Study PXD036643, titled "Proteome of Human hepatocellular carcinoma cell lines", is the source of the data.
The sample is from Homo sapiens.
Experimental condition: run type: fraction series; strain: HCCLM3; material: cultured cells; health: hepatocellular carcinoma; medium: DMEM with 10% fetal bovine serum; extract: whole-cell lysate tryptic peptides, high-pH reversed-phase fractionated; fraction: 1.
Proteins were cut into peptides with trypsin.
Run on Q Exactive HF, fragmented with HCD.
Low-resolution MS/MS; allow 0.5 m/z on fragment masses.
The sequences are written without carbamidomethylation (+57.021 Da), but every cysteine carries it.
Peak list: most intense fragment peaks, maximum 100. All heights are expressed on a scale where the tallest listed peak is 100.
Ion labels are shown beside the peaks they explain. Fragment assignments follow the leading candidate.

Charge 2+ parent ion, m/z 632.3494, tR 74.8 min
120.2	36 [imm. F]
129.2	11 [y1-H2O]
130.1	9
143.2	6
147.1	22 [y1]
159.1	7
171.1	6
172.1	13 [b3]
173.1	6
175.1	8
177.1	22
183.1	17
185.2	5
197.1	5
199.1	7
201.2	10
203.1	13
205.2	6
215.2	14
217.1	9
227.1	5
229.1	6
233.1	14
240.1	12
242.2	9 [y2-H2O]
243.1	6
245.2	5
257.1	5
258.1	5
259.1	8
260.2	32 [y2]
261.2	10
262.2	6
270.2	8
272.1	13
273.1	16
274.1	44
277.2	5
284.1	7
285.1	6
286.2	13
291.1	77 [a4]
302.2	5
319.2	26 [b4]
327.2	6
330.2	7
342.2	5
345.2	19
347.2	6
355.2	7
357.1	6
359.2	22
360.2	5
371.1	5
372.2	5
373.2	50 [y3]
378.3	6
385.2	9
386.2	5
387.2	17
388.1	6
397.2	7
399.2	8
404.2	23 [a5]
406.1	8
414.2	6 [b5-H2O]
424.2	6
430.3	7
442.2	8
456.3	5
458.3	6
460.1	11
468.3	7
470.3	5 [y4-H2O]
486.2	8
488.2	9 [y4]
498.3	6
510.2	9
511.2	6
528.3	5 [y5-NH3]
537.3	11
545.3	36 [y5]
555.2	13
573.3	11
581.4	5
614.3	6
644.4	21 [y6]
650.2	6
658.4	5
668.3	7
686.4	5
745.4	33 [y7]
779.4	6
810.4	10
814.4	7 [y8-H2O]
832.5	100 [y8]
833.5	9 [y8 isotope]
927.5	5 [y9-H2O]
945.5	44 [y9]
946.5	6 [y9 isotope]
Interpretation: GGGFLSTVGDLLK - high
Chemical formula: C57H94N14O18
Matched intensity: 46%